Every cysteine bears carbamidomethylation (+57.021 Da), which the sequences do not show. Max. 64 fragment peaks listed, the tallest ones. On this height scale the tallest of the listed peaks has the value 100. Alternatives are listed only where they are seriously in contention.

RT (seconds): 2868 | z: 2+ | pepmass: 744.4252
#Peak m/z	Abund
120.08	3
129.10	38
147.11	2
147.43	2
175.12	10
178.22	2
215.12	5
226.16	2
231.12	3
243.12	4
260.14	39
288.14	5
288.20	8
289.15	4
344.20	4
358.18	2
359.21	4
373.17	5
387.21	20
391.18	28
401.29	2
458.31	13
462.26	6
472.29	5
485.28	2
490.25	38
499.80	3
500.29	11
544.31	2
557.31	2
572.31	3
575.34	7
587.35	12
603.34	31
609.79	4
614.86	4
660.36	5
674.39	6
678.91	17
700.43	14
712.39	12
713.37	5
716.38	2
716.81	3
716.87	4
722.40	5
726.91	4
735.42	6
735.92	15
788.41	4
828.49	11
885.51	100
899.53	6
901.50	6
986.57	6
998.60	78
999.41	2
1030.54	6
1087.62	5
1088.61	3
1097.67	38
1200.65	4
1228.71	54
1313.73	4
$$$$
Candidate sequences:
* MKMVIGQLEGILR: very high, 99%
Modifications: none | Chemical formula: C65H118N18O17S2 | Theoretical neutral mass: 1486.8364 Da | Share of listed intensity explained: 76% | Bonds covered: 12 of 12 | Neutral mass: 1486.836 Da
Marked peaks: y1 at 175.12, internal-MV at 231.12, b2-NH3 at 243.12, b2 at 260.14, y2 at 288.20, internal-MVI at 344.20, internal-KMV at 359.21, b3-H2O at 373.17, b3 at 391.18, y3 at 401.29, y4 at 458.31, a4 at 462.26, internal-KMVI at 472.29, b4 at 490.25, y9^2 at 499.80, a5 at 575.34, y5 at 587.35, b5 at 603.34, y11^2 at 614.86, b6 at 660.36, y12^2 at 678.91, y6 at 700.43, prec-H2O^2 at 735.42, b7 at 788.41, y7 at 828.49, y8 at 885.51, b8 at 901.50, y9 at 998.60, b9 at 1030.54, y10 at 1097.67, b11 at 1200.65, y11 at 1228.71, b12 at 1313.73

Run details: Sample details: run type: standard. The data were collected using HCD fragmentation. Origin: chemical peptide synthesis.